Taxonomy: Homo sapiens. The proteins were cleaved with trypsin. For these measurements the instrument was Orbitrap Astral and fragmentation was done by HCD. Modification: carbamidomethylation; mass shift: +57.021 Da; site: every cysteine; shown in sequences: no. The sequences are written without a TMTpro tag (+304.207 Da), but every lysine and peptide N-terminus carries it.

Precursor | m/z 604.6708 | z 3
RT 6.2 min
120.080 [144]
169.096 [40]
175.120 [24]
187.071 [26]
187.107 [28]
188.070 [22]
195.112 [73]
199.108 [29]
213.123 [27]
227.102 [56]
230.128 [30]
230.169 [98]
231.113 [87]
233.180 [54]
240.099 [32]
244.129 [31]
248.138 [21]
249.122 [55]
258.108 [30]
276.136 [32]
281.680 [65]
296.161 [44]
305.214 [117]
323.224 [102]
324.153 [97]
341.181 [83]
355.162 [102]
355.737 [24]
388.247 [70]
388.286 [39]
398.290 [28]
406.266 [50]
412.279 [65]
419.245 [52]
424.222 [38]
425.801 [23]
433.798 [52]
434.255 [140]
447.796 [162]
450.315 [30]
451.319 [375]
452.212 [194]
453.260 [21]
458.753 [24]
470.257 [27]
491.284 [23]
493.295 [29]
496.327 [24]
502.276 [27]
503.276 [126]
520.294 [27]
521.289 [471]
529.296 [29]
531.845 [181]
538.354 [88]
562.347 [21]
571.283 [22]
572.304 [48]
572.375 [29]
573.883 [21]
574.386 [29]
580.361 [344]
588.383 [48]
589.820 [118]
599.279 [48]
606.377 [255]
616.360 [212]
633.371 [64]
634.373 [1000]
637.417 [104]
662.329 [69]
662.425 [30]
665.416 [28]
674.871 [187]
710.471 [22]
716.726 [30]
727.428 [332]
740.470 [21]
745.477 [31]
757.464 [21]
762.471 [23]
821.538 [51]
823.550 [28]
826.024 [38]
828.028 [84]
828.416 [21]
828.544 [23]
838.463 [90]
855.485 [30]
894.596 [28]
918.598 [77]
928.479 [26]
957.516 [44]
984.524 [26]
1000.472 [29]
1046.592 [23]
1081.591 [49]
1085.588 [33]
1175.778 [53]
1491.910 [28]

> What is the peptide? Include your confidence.
ESLPPEQFEK (99%)

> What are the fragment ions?
imm(F) = 120.080; int PP = 195.112; int PE-CO = 199.108; int PE = 227.102; int EQ-H2O = 240.099; int QF-CO = 248.138; int EQ = 258.108; int QF = 276.136; y2-H2O^2 = 281.680; tag ion = 305.214; int PPE = 324.153; int PEQ = 355.162; a1 = 406.266; y4-H2O^2 = 419.245; b1 = 434.255; y1 = 451.319; int PPEQ = 452.212; a2 = 493.295; b2-H2O = 503.276; b2 = 521.289; y2-H2O = 562.347; y2 = 580.361; y7^2 = 589.820; int PPEQF = 599.279; a3 = 606.377; b3-H2O = 616.360; b3 = 634.373; y3 = 727.428; y4-NH3 = 838.463; y4 = 855.485; b6 = 957.516; y5 = 984.524; y6 = 1081.591; b7 = 1085.588

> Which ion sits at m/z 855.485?
The m/z 855.485 peak is y4, meaning the last 4 residues (QFEK), charge 1+.

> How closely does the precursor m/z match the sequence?
The m/z calculates to 604.6727, so the error is -3.1 ppm.

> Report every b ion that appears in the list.
b1, b2, b3, b6 and b7.